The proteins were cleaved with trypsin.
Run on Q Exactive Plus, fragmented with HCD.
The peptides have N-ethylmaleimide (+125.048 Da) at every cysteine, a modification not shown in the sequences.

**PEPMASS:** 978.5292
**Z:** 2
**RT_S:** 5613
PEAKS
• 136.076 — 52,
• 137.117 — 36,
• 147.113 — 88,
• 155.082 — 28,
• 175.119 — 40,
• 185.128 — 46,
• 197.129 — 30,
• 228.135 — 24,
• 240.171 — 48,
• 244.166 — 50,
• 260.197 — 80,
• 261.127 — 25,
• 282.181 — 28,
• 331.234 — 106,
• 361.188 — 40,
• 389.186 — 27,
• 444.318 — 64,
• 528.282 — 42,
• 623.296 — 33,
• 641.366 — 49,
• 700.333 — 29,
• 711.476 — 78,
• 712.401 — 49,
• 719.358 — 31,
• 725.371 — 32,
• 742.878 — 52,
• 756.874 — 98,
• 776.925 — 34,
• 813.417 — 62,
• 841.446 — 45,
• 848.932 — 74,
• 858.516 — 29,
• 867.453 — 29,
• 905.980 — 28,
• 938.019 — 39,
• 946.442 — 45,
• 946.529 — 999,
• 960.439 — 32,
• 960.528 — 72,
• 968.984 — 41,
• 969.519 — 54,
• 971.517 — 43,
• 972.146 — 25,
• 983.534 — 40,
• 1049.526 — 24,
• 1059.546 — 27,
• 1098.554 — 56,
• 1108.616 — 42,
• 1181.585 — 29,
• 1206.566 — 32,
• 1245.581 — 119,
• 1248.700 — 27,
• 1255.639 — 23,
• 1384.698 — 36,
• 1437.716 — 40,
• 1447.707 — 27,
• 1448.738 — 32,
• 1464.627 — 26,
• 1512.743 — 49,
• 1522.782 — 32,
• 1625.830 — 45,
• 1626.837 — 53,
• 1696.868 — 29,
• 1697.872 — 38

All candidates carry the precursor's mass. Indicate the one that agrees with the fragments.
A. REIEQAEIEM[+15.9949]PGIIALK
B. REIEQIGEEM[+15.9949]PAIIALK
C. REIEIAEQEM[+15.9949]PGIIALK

REIEIAEQEM[+15.9949]PGIIALK, labeled C.

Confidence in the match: firm, 99%
Peak labels: 147.113 y1; 260.197 y2; 331.234 y3; 444.318 y4; 528.282 b4; 623.296 b10++; 641.366 b5; 700.333 b12++; 711.476 y7; 712.401 b6; 756.874 b13++; 813.417 b14++; 841.446 b7; 848.932 b15++; 858.516 y8; 946.529 prec-CH4SO++; 1098.554 b9; 1181.585 b10-CH4SO; 1245.581 b10; 1448.738 b13-CH4SO; 1512.743 b13; 1625.830 b14; 1626.837 b14 isotope; 1696.868 b15; 1697.872 b15 isotope